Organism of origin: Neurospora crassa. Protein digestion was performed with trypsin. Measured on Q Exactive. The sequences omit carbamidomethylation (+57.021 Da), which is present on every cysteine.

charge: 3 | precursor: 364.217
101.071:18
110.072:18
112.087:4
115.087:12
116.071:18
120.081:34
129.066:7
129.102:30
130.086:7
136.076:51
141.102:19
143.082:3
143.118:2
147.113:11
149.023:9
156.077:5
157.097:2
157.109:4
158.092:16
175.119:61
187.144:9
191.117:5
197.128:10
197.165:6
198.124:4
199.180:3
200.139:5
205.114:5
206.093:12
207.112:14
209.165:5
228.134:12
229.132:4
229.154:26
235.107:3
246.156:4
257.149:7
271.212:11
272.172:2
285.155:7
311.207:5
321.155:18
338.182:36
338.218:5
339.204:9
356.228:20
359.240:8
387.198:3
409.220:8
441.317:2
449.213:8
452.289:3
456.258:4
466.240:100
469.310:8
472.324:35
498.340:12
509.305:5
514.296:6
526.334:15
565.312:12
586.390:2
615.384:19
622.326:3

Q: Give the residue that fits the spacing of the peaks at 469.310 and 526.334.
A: A gap of 57.024 fits glycine (G), residue mass 57.021.

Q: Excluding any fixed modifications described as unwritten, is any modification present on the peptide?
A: No modifications to list.

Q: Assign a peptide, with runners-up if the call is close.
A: KINLGVGAYR
ID confidence: 99%

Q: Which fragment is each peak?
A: GA-CO internal 101.071; immonium R-NH3 112.087; GA internal 129.066; GV-CO internal 129.102; immonium Y 136.076; GV internal 157.097; y1-H2O 157.109; y1-NH3 158.092; y1 175.119; IN-CO internal 200.139; y3^2 205.114; AY-CO internal 207.112; IN internal 228.134; AY internal 235.107; NLG internal 285.155; y2-NH3 321.155; y2 338.182; b3-H2O 338.218; b3-NH3 339.204; b3 356.228; y3 409.220; a4 441.317; y4-NH3 449.213; b4-NH3 452.289; y4 466.240; b4 469.310; a5 498.340; b5-NH3 509.305; b5 526.334; y5 565.312; y6 622.326

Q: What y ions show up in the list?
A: y1, y2, y3, y4, y5 and y6.

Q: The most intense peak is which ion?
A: m/z 466.240: y4, the last 4 residues (GAYR), charge 1+.

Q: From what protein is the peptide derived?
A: Aspartate aminotransferase (NCU08411, V5IQA2), residues 59 to 68.

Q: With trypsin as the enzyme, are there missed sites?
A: 1, after K1.